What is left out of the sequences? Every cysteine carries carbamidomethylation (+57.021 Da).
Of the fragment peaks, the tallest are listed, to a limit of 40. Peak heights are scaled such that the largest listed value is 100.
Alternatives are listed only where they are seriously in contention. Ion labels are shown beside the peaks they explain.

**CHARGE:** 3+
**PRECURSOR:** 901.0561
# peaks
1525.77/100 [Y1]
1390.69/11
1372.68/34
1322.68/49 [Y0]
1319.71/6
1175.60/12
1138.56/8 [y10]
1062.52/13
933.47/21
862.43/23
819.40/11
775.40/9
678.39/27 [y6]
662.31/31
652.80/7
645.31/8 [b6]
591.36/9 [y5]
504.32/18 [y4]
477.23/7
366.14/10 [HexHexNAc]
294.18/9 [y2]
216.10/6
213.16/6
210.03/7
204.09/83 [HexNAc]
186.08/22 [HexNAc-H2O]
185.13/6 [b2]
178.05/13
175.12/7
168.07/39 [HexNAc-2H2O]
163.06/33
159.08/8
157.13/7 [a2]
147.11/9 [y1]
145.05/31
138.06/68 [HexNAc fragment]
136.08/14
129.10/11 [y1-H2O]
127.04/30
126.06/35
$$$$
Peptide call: ALSCN[Glycan:HexNAc2Hex6]VSSPIFK (probable, 90%)
Formula: C110H181N17O58S
Precursor error: +0.3 ppm
Source protein: Integrin alpha-L (ITGAL, P20701)
Location: 858-869
Observed mass: 2700.146 Da
Residues the ladder does not order: A1-L2, S3-V6, P9-I10

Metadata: Organism(s): Homo sapiens. Sample conditions: strain: Jurkat clone E6-1; material: cells; medium: RPMI-1640 with 10% FBS. For digestion, trypsin was used. The measurements were made on Q Exactive. Multiply charged fragments may be listed at their singly charged m/z, since the data were charge-deconvoluted.